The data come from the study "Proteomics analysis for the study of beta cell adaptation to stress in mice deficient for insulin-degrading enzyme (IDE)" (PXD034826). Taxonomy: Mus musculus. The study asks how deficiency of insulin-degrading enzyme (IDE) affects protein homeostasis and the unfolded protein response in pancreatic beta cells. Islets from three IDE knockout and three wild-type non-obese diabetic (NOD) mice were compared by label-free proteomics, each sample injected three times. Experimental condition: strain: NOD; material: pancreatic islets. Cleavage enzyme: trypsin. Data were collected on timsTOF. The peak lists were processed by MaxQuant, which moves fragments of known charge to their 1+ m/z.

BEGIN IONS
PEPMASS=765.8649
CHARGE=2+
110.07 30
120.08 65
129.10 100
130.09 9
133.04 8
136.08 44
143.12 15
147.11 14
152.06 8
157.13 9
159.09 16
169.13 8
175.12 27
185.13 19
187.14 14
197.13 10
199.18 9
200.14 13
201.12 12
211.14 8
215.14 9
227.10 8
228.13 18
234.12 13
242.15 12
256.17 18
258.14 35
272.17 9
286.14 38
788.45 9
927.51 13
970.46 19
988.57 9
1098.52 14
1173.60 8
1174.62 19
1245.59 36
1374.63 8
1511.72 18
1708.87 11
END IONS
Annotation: 175.12 [y(1)+ +R] | 272.17 [y(2)+ +P] | 970.46 [y(8)+] | 1098.52 [y(9)+ +Q] | 1245.59 [y(10)+ +F] | 1374.63 [y(11)+ +E] | 286.14 [b(2)+ +(+57.02)-VE] | 129.10 [a(1)+] | 258.14 [a(2)+] | 120.08 [imm(F)] | 136.08 [imm(Y)]
Putative peptide: (+57.02)-VEFQDVSFSYPR [70%]; alternatively VE(+57.02)FQDVSFSYPR [5%]
Too few site-determining ions to place the modification firmly.